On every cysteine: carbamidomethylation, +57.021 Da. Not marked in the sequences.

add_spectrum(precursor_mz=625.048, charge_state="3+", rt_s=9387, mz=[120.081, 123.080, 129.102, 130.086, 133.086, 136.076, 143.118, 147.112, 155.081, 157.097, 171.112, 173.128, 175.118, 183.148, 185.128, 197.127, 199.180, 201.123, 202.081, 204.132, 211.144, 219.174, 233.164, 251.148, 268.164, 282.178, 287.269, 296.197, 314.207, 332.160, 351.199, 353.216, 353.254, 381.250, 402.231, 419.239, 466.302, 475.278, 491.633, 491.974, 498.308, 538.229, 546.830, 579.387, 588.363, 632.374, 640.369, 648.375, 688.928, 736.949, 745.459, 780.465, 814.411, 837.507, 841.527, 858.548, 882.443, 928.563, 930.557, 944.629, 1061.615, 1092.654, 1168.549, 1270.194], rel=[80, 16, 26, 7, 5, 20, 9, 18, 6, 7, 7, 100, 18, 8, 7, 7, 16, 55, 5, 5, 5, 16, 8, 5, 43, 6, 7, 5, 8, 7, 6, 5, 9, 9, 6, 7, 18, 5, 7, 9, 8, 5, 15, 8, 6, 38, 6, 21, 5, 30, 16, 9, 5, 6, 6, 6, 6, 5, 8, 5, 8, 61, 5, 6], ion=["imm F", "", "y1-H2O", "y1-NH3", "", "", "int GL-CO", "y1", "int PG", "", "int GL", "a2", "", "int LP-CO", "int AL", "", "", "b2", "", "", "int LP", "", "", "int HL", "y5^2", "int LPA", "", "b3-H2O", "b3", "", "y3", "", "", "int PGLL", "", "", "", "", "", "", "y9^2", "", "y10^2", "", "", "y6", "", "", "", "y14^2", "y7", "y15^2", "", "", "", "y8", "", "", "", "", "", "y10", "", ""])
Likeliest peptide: SLLSPGLLPHLLPALGFK (0.99)
Chemical formula: C91H149N21O21 | Monoisotopic mass: 1872.1237 Da | Share of listed intensity explained: 65% | Bonds covered: 11 of 17 | Source protein: Large ribosomal subunit protein bL36m (MRPL36, Q9P0J6) | Residues: 50-67

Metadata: The sample comes from Homo sapiens. Sample conditions: run type: fraction series; strain: HEK293; material: cells; dose: 1 mg peptide; fraction: 06. The peptides result from digestion with trypsin. Fragmentation method: HCD.